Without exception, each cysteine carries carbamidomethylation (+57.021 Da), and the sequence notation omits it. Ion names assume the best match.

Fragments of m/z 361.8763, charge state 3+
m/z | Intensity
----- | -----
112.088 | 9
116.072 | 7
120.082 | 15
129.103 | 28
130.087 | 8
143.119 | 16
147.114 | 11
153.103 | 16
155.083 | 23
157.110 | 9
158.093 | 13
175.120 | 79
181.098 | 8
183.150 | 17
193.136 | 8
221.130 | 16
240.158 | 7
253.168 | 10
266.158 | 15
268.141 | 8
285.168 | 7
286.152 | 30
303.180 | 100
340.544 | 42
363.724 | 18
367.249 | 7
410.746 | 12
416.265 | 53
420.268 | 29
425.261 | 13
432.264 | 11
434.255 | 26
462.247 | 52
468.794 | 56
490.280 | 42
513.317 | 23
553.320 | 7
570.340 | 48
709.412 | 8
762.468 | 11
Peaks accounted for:
m/z 112.088: immonium R-NH3
m/z 155.083: internal GP
m/z 157.110: y1-H2O
m/z 158.093: y1-NH3
m/z 175.120: y1
m/z 181.098: b2-CH4SO
m/z 285.168: y2-H2O
m/z 303.180: y2
m/z 340.544: precursor-CH4SO+++
m/z 363.724: y6++
m/z 367.249: internal PLR
m/z 416.265: y3
m/z 420.268: y7++
m/z 468.794: y8++
m/z 513.317: y4
m/z 570.340: y5
m/z 709.412: y6-NH3
First choice: M[+15.9949]PLRGPLQR (0.99)
Formula: C46H82N16O12S
Mass error: +4.8 ppm
Matched intensity: 58%
Bond coverage: 8 of 8
Protein's organism: Homo sapiens
Observed mass: 1082.607 Da
Residues the ladder does not order: none

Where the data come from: The sample originates from Homo sapiens. Peptides were produced with trypsin as the protease. The fragmentation method was HCD.